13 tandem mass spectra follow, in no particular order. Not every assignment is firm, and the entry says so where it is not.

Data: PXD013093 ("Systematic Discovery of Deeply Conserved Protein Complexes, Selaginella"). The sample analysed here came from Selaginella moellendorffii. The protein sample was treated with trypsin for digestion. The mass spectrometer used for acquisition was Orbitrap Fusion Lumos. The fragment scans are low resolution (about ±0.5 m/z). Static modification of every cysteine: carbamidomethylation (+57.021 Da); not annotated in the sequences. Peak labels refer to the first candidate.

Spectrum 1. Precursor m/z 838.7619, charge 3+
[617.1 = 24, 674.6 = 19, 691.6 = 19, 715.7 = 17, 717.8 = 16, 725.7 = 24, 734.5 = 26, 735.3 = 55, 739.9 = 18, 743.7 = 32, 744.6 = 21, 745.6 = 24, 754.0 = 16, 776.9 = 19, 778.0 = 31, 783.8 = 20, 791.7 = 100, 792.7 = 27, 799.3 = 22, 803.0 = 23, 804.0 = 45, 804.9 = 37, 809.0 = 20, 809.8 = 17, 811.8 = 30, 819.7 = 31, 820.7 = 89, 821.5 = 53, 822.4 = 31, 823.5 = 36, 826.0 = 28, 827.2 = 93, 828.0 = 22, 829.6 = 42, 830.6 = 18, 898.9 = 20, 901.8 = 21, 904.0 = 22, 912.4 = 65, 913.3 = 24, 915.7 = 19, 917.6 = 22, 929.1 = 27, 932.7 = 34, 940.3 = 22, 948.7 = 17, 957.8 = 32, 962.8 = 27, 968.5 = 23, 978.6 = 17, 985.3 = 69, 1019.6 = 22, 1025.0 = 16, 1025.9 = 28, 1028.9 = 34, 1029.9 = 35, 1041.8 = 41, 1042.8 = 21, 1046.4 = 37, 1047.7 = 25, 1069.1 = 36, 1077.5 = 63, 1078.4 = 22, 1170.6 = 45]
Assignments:
m/z 715.7: y6
m/z 829.6: y7
m/z 957.8: y8
m/z 1028.9: y9
m/z 791.7: y14++
m/z 912.4: y16++
m/z 1025.9: y18++
m/z 691.6: b6
m/z 932.7: b8
m/z 743.7: b13++
m/z 985.3: b18++
m/z 1041.8: b19++
m/z 1077.5: b20++
m/z 830.6: y7 isotope
Peptide call: AFNMNLLQNPDQVAQNGLLAWR at M+1
Match confidence: 30%
Next best: AFNMNLLQN[Deamidated]PDQVAQNGLLAWR, probability 25%; AFNMNLLQNPDQ[Deamidated]VAQNGLLAWR, probability 10%; AFNMNLLQNPDQVAQN[Deamidated]GLLAWR, probability 5%
Measured neutral mass: 2513.264 Da (M+1 peak)

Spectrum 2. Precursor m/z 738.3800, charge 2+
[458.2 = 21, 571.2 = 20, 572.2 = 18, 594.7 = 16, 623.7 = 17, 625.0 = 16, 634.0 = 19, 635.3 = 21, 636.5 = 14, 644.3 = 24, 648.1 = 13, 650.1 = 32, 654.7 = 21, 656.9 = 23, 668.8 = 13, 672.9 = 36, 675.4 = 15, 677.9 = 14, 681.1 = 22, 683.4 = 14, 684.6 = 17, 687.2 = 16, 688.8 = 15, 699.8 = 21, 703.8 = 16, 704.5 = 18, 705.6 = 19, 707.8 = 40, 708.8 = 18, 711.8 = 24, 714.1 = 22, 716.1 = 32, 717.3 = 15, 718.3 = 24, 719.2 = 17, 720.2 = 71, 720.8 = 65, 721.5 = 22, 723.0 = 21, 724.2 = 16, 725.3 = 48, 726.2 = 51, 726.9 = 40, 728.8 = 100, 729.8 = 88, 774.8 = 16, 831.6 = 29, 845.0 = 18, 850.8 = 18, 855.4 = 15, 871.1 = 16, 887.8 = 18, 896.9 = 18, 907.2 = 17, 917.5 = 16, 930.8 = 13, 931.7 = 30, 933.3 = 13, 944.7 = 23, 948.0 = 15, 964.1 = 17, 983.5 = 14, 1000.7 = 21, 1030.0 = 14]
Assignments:
m/z 571.2: y6
m/z 644.3: b6
m/z 728.8: parent-H2O++
Peptide call: DKDSVVFISTLHGG at M+1
Match confidence: 30%
Next best: none found
Measured neutral mass: 1474.745 Da (M+1 peak)

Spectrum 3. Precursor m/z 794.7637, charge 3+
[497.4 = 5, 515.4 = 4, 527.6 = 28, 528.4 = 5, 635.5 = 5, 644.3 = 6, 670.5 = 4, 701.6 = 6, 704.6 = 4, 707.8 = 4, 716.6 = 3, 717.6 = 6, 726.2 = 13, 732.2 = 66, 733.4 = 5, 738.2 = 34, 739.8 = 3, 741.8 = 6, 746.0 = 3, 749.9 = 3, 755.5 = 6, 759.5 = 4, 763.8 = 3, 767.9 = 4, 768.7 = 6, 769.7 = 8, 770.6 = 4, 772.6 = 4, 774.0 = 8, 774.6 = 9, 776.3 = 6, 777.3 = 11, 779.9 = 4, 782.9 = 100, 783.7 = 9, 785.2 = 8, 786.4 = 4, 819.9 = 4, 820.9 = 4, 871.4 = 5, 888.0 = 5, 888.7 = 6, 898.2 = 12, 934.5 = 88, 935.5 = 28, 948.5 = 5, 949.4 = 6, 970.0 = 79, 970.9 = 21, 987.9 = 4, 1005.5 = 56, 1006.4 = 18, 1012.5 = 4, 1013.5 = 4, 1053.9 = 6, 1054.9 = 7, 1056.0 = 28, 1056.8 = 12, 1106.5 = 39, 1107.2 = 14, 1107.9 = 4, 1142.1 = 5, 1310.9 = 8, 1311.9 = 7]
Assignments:
m/z 527.6: y9++
m/z 934.5: y17++
m/z 970.0: y18++
m/z 1005.5: y19++
m/z 1056.0: y20++
m/z 1106.5: y21++
m/z 738.2: y21+++
m/z 1142.1: y22++
m/z 515.4: b6
Peptide call: VATTAAPN[Deamidated]LDTASDPPLNLFKPK
Match confidence: 35%
Next best: VATTAAPNLDTASDPPLN[Deamidated]LFKPK, probability 15%; VATTAAPNLDTASDPPLNLFKPK at M+1, probability 5%
Measured neutral mass: 2381.269 Da

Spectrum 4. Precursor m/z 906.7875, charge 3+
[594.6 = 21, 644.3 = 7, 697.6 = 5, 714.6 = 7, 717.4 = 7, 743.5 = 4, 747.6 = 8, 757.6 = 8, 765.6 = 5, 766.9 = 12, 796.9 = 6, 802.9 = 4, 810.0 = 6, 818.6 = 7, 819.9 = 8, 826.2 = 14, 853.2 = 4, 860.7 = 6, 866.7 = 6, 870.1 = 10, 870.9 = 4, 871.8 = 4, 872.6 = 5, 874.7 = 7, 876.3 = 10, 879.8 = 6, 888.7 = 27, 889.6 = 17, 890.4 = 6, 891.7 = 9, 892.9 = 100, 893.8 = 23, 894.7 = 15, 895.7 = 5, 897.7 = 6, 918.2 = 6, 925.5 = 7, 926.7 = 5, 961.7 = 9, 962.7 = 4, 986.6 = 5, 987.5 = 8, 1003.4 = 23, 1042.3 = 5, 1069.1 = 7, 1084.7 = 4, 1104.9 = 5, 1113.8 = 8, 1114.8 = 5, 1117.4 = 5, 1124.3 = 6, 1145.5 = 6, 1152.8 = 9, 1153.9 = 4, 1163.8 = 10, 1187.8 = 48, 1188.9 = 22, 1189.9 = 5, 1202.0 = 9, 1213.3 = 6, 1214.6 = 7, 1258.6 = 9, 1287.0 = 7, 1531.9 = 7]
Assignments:
m/z 747.6: y7
m/z 860.7: y8
m/z 961.7: y9
m/z 1187.8: y11
m/z 594.6: y11++
m/z 1003.4: y18++
m/z 714.6: b8
m/z 1531.9: b15
m/z 879.8: b17++
m/z 986.6: b19++
m/z 1202.0: b23++
m/z 757.6: b15-H2O++
m/z 962.7: y9 isotope
m/z 1188.9: y11 isotope
Peptide call: GANSVEGVEASLW[Trp->Kynurenin]QVPETLSEDVLGK
Match confidence: 35%
Next best: none found
Measured neutral mass: 2717.341 Da

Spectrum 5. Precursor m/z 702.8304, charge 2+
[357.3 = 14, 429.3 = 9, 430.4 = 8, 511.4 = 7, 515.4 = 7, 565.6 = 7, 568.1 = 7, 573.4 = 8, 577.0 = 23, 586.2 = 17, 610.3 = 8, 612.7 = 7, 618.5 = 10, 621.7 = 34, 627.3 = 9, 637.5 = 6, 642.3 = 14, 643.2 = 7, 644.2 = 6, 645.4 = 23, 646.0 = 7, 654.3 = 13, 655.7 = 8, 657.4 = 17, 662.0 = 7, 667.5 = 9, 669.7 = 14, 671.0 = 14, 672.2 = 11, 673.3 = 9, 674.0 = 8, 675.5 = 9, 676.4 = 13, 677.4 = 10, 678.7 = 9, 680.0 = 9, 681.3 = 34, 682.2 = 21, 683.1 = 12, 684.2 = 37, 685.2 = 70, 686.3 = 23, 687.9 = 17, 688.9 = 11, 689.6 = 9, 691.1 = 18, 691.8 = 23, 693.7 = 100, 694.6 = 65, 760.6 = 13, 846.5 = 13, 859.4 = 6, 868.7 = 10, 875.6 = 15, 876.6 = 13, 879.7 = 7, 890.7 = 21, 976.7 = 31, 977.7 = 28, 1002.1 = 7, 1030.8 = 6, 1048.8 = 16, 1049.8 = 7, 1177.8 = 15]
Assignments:
m/z 760.6: y8
m/z 875.6: y9
m/z 976.7: y10
m/z 586.2: y12++
m/z 621.7: y13++
m/z 429.3: b4
m/z 627.3: b6-H2O
m/z 645.4: b6 or y7
m/z 693.7: parent-H2O++
Peptide call: YAGHTDDAAASLGR
Match confidence: 45%
Next best: none found
Measured neutral mass: 1403.646 Da

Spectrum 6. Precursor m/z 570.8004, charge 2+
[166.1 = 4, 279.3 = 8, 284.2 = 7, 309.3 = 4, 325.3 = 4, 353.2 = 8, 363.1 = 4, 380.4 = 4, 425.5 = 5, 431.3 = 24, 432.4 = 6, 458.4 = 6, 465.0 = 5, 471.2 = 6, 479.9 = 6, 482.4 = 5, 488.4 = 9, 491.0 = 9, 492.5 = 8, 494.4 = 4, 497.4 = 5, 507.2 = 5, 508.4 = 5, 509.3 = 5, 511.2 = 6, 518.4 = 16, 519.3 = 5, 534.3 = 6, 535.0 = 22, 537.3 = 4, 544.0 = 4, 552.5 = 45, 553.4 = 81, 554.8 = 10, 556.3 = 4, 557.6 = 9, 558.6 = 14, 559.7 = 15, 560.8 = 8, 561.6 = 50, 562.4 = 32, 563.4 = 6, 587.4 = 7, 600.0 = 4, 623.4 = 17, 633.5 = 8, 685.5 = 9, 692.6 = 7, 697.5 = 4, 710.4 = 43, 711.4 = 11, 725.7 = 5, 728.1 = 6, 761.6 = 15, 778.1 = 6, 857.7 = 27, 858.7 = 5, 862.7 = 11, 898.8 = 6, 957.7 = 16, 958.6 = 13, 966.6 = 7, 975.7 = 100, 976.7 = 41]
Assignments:
m/z 166.1: y1
m/z 279.3: y2
m/z 380.4: y3
m/z 623.4: y5
m/z 710.4: y6
m/z 857.7: y7
m/z 431.3: b4
m/z 518.4: b5
m/z 633.5: b6
m/z 761.6: b7
m/z 862.7: b8
m/z 975.7: b9
m/z 692.6: y6-H2O
m/z 957.7: b9-H2O
m/z 561.6: parent-H2O++
m/z 432.4: b4 isotope
m/z 519.3: b5 isotope
m/z 711.4: y6 isotope
m/z 858.7: y7 isotope
m/z 976.7: b9 isotope
Peptide call: GLLFSDQTLF
Match confidence: 99%
Next best: none found
Calculated mass: 1139.5863 Da | Backbone bonds with an ion: 7 of 9 | Measured neutral mass: 1139.586 Da

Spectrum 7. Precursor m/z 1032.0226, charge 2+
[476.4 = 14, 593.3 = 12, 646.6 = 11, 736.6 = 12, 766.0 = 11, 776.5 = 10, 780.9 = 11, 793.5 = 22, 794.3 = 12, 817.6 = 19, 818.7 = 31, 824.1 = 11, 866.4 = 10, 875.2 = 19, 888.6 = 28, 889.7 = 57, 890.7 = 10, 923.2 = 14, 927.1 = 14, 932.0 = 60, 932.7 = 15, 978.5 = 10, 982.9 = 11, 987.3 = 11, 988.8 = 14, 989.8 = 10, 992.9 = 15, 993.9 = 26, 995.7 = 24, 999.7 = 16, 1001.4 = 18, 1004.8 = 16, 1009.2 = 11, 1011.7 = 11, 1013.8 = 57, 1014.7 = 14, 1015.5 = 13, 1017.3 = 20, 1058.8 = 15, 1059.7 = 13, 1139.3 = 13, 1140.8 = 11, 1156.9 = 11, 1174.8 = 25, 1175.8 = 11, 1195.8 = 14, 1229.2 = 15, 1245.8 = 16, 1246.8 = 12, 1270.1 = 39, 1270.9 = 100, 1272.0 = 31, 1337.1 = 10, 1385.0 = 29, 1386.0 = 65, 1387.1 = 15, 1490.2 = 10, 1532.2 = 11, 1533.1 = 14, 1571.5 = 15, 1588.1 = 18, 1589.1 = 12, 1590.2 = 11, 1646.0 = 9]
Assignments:
m/z 476.4: y4
m/z 646.6: y6
m/z 818.7: y8
m/z 889.7: y9
m/z 988.8: y10
m/z 1270.9: y13
m/z 1386.0: y14
m/z 1533.1: y15
m/z 932.0: y19++
m/z 793.5: b8
m/z 1004.8: b10
m/z 1174.8: b12
m/z 1245.8: b13
m/z 1588.1: b17
m/z 989.8: y10 isotope
m/z 1175.8: b12 isotope
m/z 1246.8: b13 isotope
m/z 1272.0: y13 isotope
m/z 1387.1: y14 isotope
m/z 1589.1: b17 isotope
Peptide call: TVSEGGFDPNAVATAAVLQ[Deamidated]SK
Match confidence: 85%
Next best: none found
Calculated mass: 2062.0219 Da | Backbone bonds with an ion: 10 of 20 | Measured neutral mass: 2062.031 Da

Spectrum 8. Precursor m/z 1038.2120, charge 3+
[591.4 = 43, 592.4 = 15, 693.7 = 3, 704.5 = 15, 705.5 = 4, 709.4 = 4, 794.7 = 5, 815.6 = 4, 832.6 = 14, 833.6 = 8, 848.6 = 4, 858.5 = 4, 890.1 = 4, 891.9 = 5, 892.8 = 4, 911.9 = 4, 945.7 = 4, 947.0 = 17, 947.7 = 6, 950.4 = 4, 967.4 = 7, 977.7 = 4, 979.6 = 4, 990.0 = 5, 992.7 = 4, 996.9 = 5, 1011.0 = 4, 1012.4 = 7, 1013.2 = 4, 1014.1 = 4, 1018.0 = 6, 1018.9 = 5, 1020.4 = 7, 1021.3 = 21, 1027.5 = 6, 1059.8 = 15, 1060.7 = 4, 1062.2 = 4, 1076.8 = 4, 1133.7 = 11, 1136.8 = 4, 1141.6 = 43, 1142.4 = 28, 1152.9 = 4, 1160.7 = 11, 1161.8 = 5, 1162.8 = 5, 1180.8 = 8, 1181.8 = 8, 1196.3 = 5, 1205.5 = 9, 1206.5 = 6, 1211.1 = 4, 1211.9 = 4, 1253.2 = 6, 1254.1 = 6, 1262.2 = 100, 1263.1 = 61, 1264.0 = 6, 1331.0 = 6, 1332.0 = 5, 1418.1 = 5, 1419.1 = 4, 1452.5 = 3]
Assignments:
m/z 591.4: y4
m/z 704.5: y5
m/z 832.6: y6
m/z 945.7: y7
m/z 1059.8: y8
m/z 1160.7: y9
m/z 693.7: b7
m/z 992.7: b10
m/z 1180.8: b12
m/z 848.6: b17++
m/z 1141.6: b23++
m/z 1205.5: b24++
m/z 592.4: y4 isotope
m/z 705.5: y5 isotope
m/z 833.6: y6 isotope
m/z 1060.7: y8 isotope
m/z 1161.8: y9 isotope
Peptide call: SGLPPLQTPTSTPTGFLSGLTNIQLPW[Dioxidation]EK
Match confidence: 35%
Next best: none found
Measured neutral mass: 3111.614 Da

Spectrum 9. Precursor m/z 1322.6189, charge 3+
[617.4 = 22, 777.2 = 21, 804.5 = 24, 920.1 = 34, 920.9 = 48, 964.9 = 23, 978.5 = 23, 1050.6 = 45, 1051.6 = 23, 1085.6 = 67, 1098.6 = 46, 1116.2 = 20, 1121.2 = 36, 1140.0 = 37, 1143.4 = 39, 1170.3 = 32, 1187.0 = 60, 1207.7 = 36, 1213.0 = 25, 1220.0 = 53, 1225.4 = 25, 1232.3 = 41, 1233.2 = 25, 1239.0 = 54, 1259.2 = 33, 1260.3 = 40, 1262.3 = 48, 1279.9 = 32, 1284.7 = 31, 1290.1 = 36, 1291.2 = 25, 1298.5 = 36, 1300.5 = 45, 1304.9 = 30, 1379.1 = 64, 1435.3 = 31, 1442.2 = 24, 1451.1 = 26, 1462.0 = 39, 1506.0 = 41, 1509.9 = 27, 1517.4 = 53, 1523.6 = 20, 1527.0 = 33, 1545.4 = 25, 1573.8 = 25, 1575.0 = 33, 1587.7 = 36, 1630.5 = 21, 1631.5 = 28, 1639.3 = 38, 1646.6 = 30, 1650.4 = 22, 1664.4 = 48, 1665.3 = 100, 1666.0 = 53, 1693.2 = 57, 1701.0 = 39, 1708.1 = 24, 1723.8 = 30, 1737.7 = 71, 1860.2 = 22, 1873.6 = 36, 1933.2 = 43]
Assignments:
m/z 1085.6: y20++
m/z 1121.2: y21++
m/z 1213.0: y23++
m/z 1664.4: y32++
m/z 1933.2: y36++
m/z 1639.3: b30++
m/z 1523.6: b14-H2O
m/z 1630.5: b30-H2O++
Peptide call: TYNFINAGEGFVEVLAATQTPGESGM[Oxidation]N[Deamidated]WFQGTADAVR
Match confidence: 35%
Next best: TYNFINAGEGFVEVLAATQ[Deamidated]TPGESGM[Oxidation]NWFQGTADAVR, probability 15%
Measured neutral mass: 3964.835 Da

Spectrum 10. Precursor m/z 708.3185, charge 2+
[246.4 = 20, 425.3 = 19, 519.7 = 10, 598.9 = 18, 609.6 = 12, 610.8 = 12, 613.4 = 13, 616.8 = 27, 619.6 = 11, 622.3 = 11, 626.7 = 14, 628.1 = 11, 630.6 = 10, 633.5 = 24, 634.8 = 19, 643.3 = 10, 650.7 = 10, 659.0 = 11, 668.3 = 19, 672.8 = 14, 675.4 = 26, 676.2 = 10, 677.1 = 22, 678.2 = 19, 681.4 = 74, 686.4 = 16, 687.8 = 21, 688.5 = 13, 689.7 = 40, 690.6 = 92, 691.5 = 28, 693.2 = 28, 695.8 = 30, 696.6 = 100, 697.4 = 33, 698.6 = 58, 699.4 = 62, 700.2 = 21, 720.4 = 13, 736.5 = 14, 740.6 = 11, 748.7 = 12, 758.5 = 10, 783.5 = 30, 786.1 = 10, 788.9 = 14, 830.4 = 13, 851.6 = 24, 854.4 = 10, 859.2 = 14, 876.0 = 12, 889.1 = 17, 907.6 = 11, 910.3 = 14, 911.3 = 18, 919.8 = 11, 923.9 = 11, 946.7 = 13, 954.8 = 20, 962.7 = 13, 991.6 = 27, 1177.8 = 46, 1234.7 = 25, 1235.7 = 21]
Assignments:
m/z 425.3: y3
m/z 668.3: y5
m/z 783.5: y6
m/z 633.5: b5
m/z 748.7: b6
m/z 991.6: b8
m/z 1177.8: b9
m/z 1234.7: b10
m/z 699.4: parent-H2O++
m/z 1235.7: b10 isotope
Peptide call: LVAWYDNEWGY
Match confidence: 98%
Next best: none found
Calculated mass: 1414.6194 Da | Backbone bonds with an ion: 5 of 10 | Measured neutral mass: 1414.622 Da

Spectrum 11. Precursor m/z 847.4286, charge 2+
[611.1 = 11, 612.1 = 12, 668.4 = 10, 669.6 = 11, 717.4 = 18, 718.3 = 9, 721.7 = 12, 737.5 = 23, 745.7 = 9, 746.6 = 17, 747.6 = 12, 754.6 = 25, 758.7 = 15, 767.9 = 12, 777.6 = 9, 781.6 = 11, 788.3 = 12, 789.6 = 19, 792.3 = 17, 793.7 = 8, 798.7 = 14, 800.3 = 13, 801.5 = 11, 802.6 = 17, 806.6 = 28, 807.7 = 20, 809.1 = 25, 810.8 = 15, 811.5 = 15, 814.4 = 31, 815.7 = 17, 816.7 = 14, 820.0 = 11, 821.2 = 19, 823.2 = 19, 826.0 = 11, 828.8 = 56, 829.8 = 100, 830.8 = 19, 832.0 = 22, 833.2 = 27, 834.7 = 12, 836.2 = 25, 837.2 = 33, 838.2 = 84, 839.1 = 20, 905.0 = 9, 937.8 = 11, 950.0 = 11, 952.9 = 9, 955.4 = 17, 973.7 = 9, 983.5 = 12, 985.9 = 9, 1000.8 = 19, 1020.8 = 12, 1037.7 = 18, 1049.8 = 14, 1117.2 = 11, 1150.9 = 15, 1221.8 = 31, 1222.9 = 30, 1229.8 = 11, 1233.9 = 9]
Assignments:
m/z 1221.8: y11
m/z 955.4: b10-NH3
m/z 838.2: parent-H2O++
m/z 1222.9: y11 isotope
Peptide call: ADTAIANSLDKEYGPK at M+1
Match confidence: 50%
Next best: none found
Measured neutral mass: 1692.843 Da (M+1 peak)

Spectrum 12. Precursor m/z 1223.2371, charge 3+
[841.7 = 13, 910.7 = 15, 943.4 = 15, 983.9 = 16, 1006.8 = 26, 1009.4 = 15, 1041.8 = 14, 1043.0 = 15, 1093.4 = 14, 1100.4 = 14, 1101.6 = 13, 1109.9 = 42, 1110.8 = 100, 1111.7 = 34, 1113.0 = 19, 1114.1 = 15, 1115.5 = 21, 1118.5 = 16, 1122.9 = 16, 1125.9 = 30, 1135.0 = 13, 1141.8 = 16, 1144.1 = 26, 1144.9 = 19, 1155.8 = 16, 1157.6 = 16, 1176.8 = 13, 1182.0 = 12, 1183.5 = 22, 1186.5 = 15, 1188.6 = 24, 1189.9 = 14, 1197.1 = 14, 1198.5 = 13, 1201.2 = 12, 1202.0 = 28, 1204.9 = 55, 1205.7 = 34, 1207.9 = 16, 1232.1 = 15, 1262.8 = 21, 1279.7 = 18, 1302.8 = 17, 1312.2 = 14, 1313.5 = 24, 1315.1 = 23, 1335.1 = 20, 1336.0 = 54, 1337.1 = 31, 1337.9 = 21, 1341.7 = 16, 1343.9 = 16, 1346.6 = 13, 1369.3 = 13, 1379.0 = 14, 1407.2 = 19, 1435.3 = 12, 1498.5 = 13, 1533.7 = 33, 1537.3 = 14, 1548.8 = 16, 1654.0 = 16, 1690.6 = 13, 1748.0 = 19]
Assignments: -
Peptide call: unidentified
Measured neutral mass: 3666.689 Da

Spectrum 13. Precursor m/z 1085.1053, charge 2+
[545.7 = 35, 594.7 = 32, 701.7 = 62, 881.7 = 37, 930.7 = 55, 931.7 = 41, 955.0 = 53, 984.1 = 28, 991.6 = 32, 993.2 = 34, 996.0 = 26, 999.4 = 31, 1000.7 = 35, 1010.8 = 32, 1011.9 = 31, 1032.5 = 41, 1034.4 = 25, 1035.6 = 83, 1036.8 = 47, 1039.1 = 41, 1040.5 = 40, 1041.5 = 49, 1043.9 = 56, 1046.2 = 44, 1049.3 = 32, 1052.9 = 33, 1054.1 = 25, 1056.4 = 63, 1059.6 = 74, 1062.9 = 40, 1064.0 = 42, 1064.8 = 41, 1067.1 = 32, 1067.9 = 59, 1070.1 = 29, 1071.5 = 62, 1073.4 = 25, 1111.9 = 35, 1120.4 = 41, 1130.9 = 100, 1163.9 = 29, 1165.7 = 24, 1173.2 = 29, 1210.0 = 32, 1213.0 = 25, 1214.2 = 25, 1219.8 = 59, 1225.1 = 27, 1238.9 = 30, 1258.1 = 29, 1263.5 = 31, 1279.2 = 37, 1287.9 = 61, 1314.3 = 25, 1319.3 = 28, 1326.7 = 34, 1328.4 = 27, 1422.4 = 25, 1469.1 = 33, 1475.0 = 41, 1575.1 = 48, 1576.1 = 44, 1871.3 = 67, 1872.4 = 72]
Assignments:
m/z 545.7: y5
m/z 701.7: y7
m/z 930.7: y10
m/z 1059.6: y11
m/z 1287.9: y13
m/z 1575.1: y16
m/z 1049.3: y21++
m/z 594.7: b6
m/z 881.7: b9
m/z 1010.8: b10
m/z 1238.9: b12
m/z 931.7: y10 isotope
m/z 1576.1: y16 isotope
Peptide call: AVKPVVTSVEVEGGDGVIGSIR at M+1
Match confidence: 85%
Next best: none found
Calculated mass: 2167.1848 Da | Backbone bonds with an ion: 8 of 21 | From protein: Bet v I/Major latex protein domain-containing protein (SELMODRAFT_180109, D8SJ13) | Residues: 32-53 | Measured neutral mass: 2168.196 Da (M+1 peak)